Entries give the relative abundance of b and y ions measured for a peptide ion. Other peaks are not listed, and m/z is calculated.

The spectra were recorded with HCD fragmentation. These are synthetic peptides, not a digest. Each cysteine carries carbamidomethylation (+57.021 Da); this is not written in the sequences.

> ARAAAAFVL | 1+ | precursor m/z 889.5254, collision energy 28
228.146 30.4 b2
299.183 16.0 b3
370.220 14.1 b4
378.239 6.0 y3
441.257 21.3 b5
512.294 23.4 b6
659.362 36.3 b7
758.431 100.0 b8

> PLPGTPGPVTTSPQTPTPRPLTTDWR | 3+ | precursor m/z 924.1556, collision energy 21
175.119 1.3 y1
211.144 32.4 b2
308.197 2.0 b3
361.198 99.1 y2
365.218 3.3 b4
466.266 77.7 b5
563.319 2.5 b6
620.340 3.0 b7
670.359 1.1 y11(2+)
816.461 1.4 b9
833.439 2.5 y14(2+)
876.955 2.3 y15(2+)
927.479 4.2 y16(2+)
978.003 6.1 y17(2+)
1076.063 8.5 y19(2+)
1104.574 5.2 y20(2+)
1105.589 3.8 b12
1153.100 100.0 y21(2+)
1205.634 32.2 b24(2+)
1232.135 4.5 y23(2+)
1280.661 36.0 y24(2+)

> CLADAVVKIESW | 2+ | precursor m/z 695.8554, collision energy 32
205.097 39.0 y1
274.122 100.0 b2
292.129 57.0 y2
345.159 57.6 b3
460.186 29.7 b4
531.223 17.7 b5
534.256 2.5 y4
630.292 19.5 b6
662.351 54.6 y5
729.360 11.0 b7
761.419 43.4 y6
857.455 1.7 b8
860.488 18.8 y7
931.525 18.0 y8
970.539 11.4 b9
1046.552 18.9 y9
1099.582 17.3 b10
1117.589 38.4 y10
1186.614 7.0 b11

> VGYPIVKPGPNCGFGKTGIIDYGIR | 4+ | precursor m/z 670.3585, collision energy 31
157.097 6.9 b2
175.119 13.0 y1
288.203 2.1 y2
312.161 1.5 y5(2+)
320.160 12.2 b3
345.224 6.2 y3
417.213 2.7 b4
504.280 3.7 y9(2+)
508.288 47.2 y4
530.297 2.5 b5
568.327 2.4 y10(2+)
589.966 3.0 y16(3+)
596.838 3.9 y11(2+)
608.974 1.8 y17(3+)
623.315 23.4 y5
641.324 25.3 y18(3+)
684.023 17.8 y19(3+)
698.883 6.8 y13(2+)
717.046 16.5 y20(3+)
736.399 23.7 y6
754.740 9.2 y21(3+)
772.390 2.2 b15(2+)
778.898 6.1 y14(2+)
787.091 52.7 y22(3+)
835.920 3.4 y15(2+)
836.437 2.7 b16(2+)
841.446 2.1 y23(3+)
849.483 4.7 y7
860.453 6.3 y24(3+)
884.446 9.3 y16(2+)
906.504 16.6 y8
912.957 10.7 y17(2+)
961.483 100.0 y18(2+)
1007.552 22.6 y9
1025.531 17.0 y19(2+)
1075.065 10.8 y20(2+)
1135.647 3.1 y10
1167.601 1.7 b22(2+)
1192.668 8.6 y11

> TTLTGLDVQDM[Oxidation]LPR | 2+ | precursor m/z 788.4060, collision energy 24
175.119 4.1 y1
203.103 27.2 b2
272.172 54.9 y2
316.187 16.2 b3
385.256 14.1 y3
417.234 36.4 b4
437.726 0.3 y7(2+)
474.256 12.1 b5
495.240 1.1 y8(2+)
532.291 16.3 y4
551.782 2.8 y9(2+)
580.292 6.6 y10(2+)
587.340 15.0 b6
630.816 46.4 y11(2+)
647.318 32.6 y5
687.358 64.2 y12(2+)
702.367 15.2 b7
737.882 4.1 y13(2+)
775.377 69.2 y6
801.435 8.2 b8
874.445 41.8 y7
929.494 3.6 b9
989.472 100.0 y8
1044.521 2.1 b10
1102.556 28.1 y9
1159.578 78.9 y10
1191.556 2.7 b11
1260.625 51.4 y11
1304.640 4.9 b12
1373.709 11.8 y12
1474.757 0.2 y13

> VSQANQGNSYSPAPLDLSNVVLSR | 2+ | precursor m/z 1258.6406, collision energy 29
175.119 29.9 y1
262.151 49.3 y2
315.166 9.8 b3
375.235 64.8 y3
386.203 13.0 b4
474.303 61.9 y4
500.246 17.9 b5
573.372 11.4 y5
628.305 23.6 b6
687.415 18.8 y6
774.447 39.9 y7
799.369 10.1 b8
886.401 9.0 b9
887.531 38.2 y8
1002.558 24.0 y9
1049.465 8.9 b10
1136.497 8.3 b11
1212.695 93.3 y11
1283.732 8.2 y12
1304.587 7.8 b13
1380.785 100.0 y13
1467.817 64.5 y14
1630.880 12.4 y15
1717.912 12.1 y16
1831.955 8.0 y17
1888.976 7.6 y18

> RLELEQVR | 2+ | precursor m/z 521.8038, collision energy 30
175.119 100.0 y1
270.192 8.5 b2
274.187 4.2 y2
321.184 4.1 b5(2+)
385.214 11.1 b6(2+)
399.235 37.1 b3
402.246 43.5 y3
512.319 20.2 b4
531.289 8.6 y4
641.362 68.1 b5
644.373 41.2 y5
769.420 68.6 b6
773.415 35.8 y6
868.489 50.1 b7
886.499 61.4 y7

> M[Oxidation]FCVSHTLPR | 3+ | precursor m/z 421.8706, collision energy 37
175.119 42.6 y1
272.172 57.0 y2
295.111 1.7 b2
312.185 22.4 y5(2+)
355.701 17.5 y6(2+)
385.256 31.8 y3
405.235 4.4 y7(2+)
455.142 1.5 b3
485.250 6.5 y8(2+)
486.303 100.0 y4
623.362 24.4 y5
710.394 43.9 y6
809.463 11.2 y7
969.493 1.6 y8

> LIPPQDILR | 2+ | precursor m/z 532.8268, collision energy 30
175.119 0.8 y1
227.175 3.0 b2
288.203 0.2 y2
322.690 0.3 y5(2+)
371.216 10.2 y6(2+)
401.287 1.1 y3
419.743 100.0 y7(2+)
516.314 0.9 y4
644.373 1.5 y5
664.366 0.7 b6
741.425 7.2 y6
838.478 18.8 y7